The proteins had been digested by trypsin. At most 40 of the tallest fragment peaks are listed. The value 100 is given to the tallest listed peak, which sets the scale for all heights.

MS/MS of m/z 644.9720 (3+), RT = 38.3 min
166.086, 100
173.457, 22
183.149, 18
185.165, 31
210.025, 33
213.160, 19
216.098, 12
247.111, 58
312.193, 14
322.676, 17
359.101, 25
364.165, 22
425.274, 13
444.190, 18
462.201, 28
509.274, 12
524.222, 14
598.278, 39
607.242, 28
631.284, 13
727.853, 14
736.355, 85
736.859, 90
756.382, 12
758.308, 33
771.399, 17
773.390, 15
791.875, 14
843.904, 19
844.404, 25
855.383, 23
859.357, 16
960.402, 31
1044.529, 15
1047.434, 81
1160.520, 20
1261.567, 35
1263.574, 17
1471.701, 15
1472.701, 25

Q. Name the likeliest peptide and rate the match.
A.
1. VM[Oxidation]SQPITISTTC[Carbamidomethyl]PHC[Carbamidomethyl]GK, probability 99%

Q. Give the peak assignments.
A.
  216.10 internal SQ
  247.11 b_2
  312.19 internal PIT
  364.17 y_3
  425.27 internal PITI
  444.19 b_4-H2O
  462.20 b_4
  524.22 y_9^2
  598.28 y_5
  631.28 y_11^2
  736.36 y_13^2
  736.86 y_13^2 13C
  758.31 y_6
  773.39 b_7
  791.88 y_14-NH3^2
  843.90 y_15^2
  844.40 y_15^2 13C
  859.36 y_7
  960.40 y_8
  1047.43 y_9
  1160.52 y_10
  1261.57 y_11
  1471.70 y_13
  1472.70 y_13 13C

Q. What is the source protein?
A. Uncharacterized protein (cbdbA1099, A0A916KMQ9), residues 46 to 62.